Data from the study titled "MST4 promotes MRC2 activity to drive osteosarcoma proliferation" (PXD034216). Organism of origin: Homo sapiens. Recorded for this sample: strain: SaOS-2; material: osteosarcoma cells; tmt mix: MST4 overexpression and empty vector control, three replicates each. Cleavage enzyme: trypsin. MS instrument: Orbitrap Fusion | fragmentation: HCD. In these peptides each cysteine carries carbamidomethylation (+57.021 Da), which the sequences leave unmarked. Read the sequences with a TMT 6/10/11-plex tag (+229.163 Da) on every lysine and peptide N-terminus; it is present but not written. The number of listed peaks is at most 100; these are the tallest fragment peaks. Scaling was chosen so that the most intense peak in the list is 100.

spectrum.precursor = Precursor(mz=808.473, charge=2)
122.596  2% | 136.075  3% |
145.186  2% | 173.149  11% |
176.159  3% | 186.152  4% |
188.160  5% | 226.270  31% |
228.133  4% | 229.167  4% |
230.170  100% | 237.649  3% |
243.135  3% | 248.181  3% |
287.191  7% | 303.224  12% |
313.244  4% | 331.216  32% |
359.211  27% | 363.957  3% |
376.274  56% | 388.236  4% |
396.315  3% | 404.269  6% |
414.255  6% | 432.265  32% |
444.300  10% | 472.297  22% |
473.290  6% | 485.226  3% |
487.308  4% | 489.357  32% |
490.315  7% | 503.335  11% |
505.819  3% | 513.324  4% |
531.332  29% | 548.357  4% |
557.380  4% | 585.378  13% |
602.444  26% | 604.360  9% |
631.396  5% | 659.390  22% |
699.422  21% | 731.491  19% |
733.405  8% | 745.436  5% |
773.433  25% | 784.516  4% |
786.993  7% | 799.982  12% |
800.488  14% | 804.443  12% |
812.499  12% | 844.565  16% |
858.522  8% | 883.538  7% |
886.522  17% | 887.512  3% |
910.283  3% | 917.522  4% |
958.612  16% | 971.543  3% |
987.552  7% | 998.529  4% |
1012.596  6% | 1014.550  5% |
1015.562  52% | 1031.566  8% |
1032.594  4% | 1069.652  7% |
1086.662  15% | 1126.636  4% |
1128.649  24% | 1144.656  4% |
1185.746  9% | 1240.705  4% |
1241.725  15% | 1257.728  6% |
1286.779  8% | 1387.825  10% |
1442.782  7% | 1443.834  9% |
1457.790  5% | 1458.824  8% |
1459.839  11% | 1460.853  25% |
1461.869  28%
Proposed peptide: ELLNLAENNK (confidence 99%)
Modifications: only the fixed ones; Elemental formula: C65[13C]8H124N16[15N]2O22; Explained intensity: 36%; Cleavages seen: 9 of 9; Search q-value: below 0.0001; Source protein: Deoxyribonuclease TATDN1 (TATDN1, Q6P1N9); Location: 95-104; Taxon: Homo sapiens; Residues the ladder does not order: none
Fragment annotation: 230.170 intact tag, 331.216 a1, 359.211 b1, 376.274 y1, 444.300 a2, 472.297 b2, 473.290 y2-NH3, 490.315 y2, 557.380 a3, 585.378 b3, 604.360 y3, 699.422 b4, 733.405 y4, 804.443 y5, 812.499 b5, 883.538 b6, 917.522 y6, 1012.596 b7, 1014.550 y7-NH3, 1031.566 y7, 1126.636 b8, 1144.656 y8, 1240.705 y9-NH3, 1257.728 y9